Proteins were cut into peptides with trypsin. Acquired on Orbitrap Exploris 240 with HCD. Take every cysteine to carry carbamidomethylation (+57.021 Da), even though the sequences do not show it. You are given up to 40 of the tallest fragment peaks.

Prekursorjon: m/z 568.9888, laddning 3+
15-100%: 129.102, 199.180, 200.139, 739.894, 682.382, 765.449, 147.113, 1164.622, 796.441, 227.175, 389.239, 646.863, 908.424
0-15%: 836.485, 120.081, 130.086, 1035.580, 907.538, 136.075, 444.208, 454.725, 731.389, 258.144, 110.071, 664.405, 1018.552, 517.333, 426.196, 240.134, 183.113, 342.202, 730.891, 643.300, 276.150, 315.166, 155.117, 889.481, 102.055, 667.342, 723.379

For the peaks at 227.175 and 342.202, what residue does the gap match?
Taking the difference yields 115.027, in agreement with aspartate (D), residue mass 115.027.

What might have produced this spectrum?
LLDAKEQAATFKLEK - near certain

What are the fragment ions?
  147.113 y1
  389.239 y3
  517.333 y4
  664.405 y5
  765.449 y6
  836.485 y7
  1035.580 y9
  1164.622 y10
  646.863 y11^2+
  682.382 y12^2+
  739.894 y13^2+
  796.441 y14^2+
  227.175 b2
  342.202 b3
  129.102 y1-H2O
  130.086 y1-NH3
  258.144 y2-H2O
  1018.552 y9-NH3
  730.891 y13-H2O^2+
  199.180 a2
  200.139 AK internal
  315.166 DAK internal
  444.208 DAKE internal
  102.055 E immonium
  120.081 F immonium
  731.389 y13-H2O^2+ isotope

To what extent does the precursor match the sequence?
Calculated m/z 568.9892 implies an error of -0.7 ppm.